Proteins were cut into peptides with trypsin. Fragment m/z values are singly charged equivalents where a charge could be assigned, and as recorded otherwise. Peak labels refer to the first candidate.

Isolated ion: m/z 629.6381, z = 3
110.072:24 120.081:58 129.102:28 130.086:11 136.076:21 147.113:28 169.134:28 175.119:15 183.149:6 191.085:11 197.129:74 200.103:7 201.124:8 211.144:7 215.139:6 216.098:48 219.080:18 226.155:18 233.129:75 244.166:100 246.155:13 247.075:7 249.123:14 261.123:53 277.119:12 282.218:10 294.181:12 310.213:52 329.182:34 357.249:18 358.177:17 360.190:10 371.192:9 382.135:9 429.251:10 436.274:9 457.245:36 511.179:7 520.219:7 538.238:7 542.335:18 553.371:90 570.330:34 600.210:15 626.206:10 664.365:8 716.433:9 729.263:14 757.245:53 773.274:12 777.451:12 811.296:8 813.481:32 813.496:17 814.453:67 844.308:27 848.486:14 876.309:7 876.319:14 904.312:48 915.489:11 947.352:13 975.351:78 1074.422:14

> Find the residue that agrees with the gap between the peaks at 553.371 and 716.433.
The distance between the peaks is 163.062, which fits the residue mass of tyrosine (Y), 163.063.

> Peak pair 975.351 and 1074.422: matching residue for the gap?
The gap amounts to 99.071; the matching residue is valine (V) at residue mass 99.068.

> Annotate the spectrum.
immonium H 110.072 | immonium F 120.081 | y1-H2O 129.102 | y1-NH3 130.086 | immonium Y 136.076 | y1 147.113 | a2 219.080 | y2-H2O 226.155 | y2 244.166 | b2 247.075 | int. PVI 310.213 | y3 357.249 | int. PYP 358.177 | int. VPY 360.190 | int. EDH 382.135 | int. VPYP 457.245 | int. EDHE 511.179 | y5 553.371 | int. PYPVI 570.330 | y6 716.433 | b6 757.245 | y7 813.481 | a7 876.319 | b7 904.312 | a8 947.352 | b8 975.351 | b9 1074.422

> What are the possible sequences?
MDEDHEFAVPYPVIPK
Confidence in the match: 0.99
Close rivals: nothing close

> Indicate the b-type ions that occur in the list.
b2, b6, b7, b8 and b9.

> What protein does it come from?
U4/U6 small nuclear ribonucleoprotein Prp31 (LOC118267159, A0A9R0EIJ1, Spodoptera frugiperda), residues 28 to 43; number of other genes with the same peptide: 1.

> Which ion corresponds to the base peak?
That peak, m/z 244.166, is y2: the last 2 residues (PK), charge 1+.